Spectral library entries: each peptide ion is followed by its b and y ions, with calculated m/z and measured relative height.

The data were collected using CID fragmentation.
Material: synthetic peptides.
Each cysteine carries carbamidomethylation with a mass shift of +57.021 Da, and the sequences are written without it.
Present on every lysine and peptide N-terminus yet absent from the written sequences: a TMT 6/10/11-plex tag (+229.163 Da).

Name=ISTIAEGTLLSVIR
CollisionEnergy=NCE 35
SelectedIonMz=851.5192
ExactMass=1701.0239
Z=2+
m/z	abundance	ion
288.203	1.00	y2
343.254	29.00	b1
387.271	2.00	y3
429.774	1.00	y8^2
430.286	21.00	b2
531.334	37.99	b3
587.388	6.00	y5
644.418	47.00	b4
700.472	7.00	y6
715.455	43.99	b5
801.519	6.00	y7
858.541	66.02	y8
901.519	10.00	b7
987.583	31.01	y9
1002.567	20.00	b8
1058.620	87.01	y10
1115.651	12.00	b9
1171.704	33.01	y11
1228.735	18.01	b10
1272.752	27.00	y12
1315.767	10.00	b11
1359.784	100.00	y13
1527.920	10.00	b13

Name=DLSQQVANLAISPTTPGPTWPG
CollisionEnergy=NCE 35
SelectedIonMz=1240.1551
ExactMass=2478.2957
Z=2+
m/z	abundance	ion
557.272	2.00	y5
711.346	21.00	y7
801.430	2.00	b5
812.394	4.00	y8
900.499	3.00	b6
971.536	4.00	b7
1010.494	41.99	y10
1085.579	3.00	b8
1097.526	85.99	y11
1198.663	18.99	b9
1210.610	7.00	y12
1269.700	11.00	b10
1281.647	11.00	y13
1382.784	100.00	b11
1394.731	2.00	y14
1469.816	49.00	b12
1508.774	2.00	y15
1579.812	2.00	y16
1667.917	4.00	b14
1768.964	20.00	b15

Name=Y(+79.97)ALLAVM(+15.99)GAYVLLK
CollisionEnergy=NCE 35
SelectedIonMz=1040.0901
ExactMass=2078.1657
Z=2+
m/z	abundance	ion
376.276	58.01	y1
473.200	33.01	b1
489.360	32.01	y2
496.821	2.00	y7^2
544.237	18.99	b2
570.338	2.00	y8^2
602.444	46.00	y3
619.873	6.00	y9^2
655.391	2.00	y10^2
657.321	56.01	b3
701.512	39.99	y4
768.475	6.00	y12^2
770.405	83.98	b4
803.994	6.00	y13^2
841.442	66.99	b5
864.576	39.99	y5
935.613	18.99	y6
940.511	98.00	b6
992.634	100.00	y7
1087.546	28.00	b7
1139.670	41.99	y8
1144.568	11.00	b8
1215.605	18.01	b9
1238.738	37.99	y9
1309.775	40.99	y10
1378.668	16.00	b10
1422.859	22.00	y11
1477.736	24.00	b11
1535.943	9.00	y12
1590.820	22.00	b12
1606.980	11.00	y13
1703.905	27.00	b13

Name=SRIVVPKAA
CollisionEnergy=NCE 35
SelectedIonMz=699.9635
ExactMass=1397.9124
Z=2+
m/z	abundance	ion
317.202	3.00	b1
441.292	1.00	b6^2
473.303	20.00	b2
518.350	4.00	y3
541.866	7.00	y8^2
586.387	6.00	b3
615.403	100.00	y4
619.921	73.00	b7^2
655.440	95.02	b8^2
685.456	18.01	b4
714.471	13.00	y5
784.524	48.00	b5
813.540	13.00	y6
881.577	2.00	b6
926.624	22.00	y7
1082.725	2.00	y8

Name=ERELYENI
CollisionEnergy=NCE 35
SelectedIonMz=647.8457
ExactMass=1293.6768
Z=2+
m/z	abundance	ion
246.145	2.00	y2
379.224	1.00	b4^2
460.756	10.00	b5^2
515.314	5.00	b2
525.277	28.00	b6^2
538.251	2.00	y4
582.298	100.00	b7^2
757.441	4.00	b4
920.504	6.00	b5
1049.547	8.00	b6
1163.589	2.00	b7

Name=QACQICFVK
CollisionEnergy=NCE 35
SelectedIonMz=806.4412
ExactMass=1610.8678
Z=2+
m/z	abundance	ion
358.229	50.98	b1
376.276	73.00	y1
429.266	26.00	b2
475.344	31.01	y2
589.297	28.00	b3
622.413	37.99	y3
627.830	1.00	y8^2
717.355	81.01	b4
782.443	100.00	y4
830.439	52.98	b5
895.527	41.99	y5
990.470	35.01	b6
1023.586	24.00	y6
1137.538	41.99	b7
1183.616	41.99	y7
1236.607	68.02	b8
1254.654	79.00	y8

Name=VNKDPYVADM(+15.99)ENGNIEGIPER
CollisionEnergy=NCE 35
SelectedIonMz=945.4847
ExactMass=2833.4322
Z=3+
m/z	abundance	ion
401.214	22.22	y3
458.287	100.00	b4^2
571.320	14.28	y5
588.345	7.93	b6^2
637.879	9.52	b7^2
673.398	7.93	b8^2
687.820	1.59	y12^2
700.362	7.93	y6
730.911	31.74	b9^2
745.333	1.59	y13^2
804.429	1.59	b10^2
813.446	6.35	y7
830.386	1.59	y15^2
868.950	7.93	b11^2
911.917	3.17	y16^2
915.566	14.28	b4
925.972	6.35	b12^2
927.489	12.70	y8
960.444	1.59	y17^2
984.511	6.35	y9
1011.504	4.76	b14^2
1012.619	3.17	b5
1068.046	9.52	b15^2
1098.554	6.35	y10
1132.567	14.28	b16^2
1161.078	9.52	b17^2
1217.620	49.19	b18^2
1227.596	3.17	y11
1253.608	3.17	y20^2
1274.751	3.17	b7
1330.667	4.76	b20^2
1345.788	1.59	b8
1374.632	9.52	y12
1489.659	1.59	y13
1560.696	1.59	y14
1919.880	7.93	y17

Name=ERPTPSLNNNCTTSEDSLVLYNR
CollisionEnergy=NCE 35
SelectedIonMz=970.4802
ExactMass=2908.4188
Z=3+
m/z	abundance	ion
289.162	4.00	y2
306.687	1.00	b3^2
357.211	4.00	b4^2
359.213	10.00	b1
432.751	3.00	y7^2
449.253	1.00	b6^2
452.225	17.00	y3
490.264	3.00	y8^2
505.795	3.00	b7^2
515.314	11.00	b2
562.817	6.00	b8^2
565.309	48.00	y4
612.367	2.00	b3
619.838	14.00	b9^2
648.825	2.00	y11^2
664.378	34.01	y5
676.860	30.00	b10^2
699.349	4.00	y12^2
713.414	8.00	b4
756.875	27.00	b11^2
777.462	13.00	y6
779.364	4.00	y13^2
807.399	30.00	b12^2
810.467	1.00	b5
836.386	12.00	y14^2
857.923	39.99	b13^2
864.494	89.99	y7
893.407	6.00	y15^2
897.499	6.00	b6
901.439	24.00	b14^2
950.429	45.00	y16^2
979.521	28.00	y8
1006.971	7.00	y17^2
1010.583	10.00	b7
1023.473	100.00	b16^2
1050.487	9.00	y18^2
1066.989	25.00	b17^2
1099.013	8.00	y19^2
1108.563	24.00	y9
1123.531	38.99	b18^2
1124.626	26.00	b8
1149.537	2.00	y20^2
1173.066	56.01	b19^2
1195.595	56.01	y10
1198.063	9.00	y21^2
1229.608	35.01	b20^2
1238.669	8.00	b9
1276.114	13.00	y22^2
1296.643	27.00	y11
1311.139	21.00	b21^2
1352.712	8.00	b10
1368.161	26.00	b22^2
1397.691	29.00	y12
1557.721	8.00	y13
1671.764	5.00	y14
1785.807	3.00	y15

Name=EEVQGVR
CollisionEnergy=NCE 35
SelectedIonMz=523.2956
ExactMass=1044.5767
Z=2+
m/z	abundance	ion
175.119	50.00	y1
230.137	33.01	y4^2
274.187	4.00	y2
279.672	3.00	y5^2
331.209	23.00	y3
344.193	2.00	y6^2
359.213	36.01	b1
459.267	33.01	y4
488.255	87.01	b2
558.336	79.98	y5
587.324	60.99	b3
687.378	54.98	y6
715.382	73.00	b4
772.404	100.00	b5
871.472	85.99	b6

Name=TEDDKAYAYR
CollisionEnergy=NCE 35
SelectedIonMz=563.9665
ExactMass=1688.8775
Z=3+
m/z	abundance	ion
175.119	5.00	y1
331.218	2.00	b1
338.182	1.00	y2
409.219	2.00	y3
460.260	6.00	b2
500.793	100.00	y6^2
524.290	10.00	b5^2
572.283	2.00	y4
575.287	28.00	b3
615.819	11.00	y8^2
641.340	20.00	b7^2
643.320	3.00	y5
676.859	32.01	b8^2
680.341	6.00	y9^2
690.314	34.01	b4
758.390	33.01	b9^2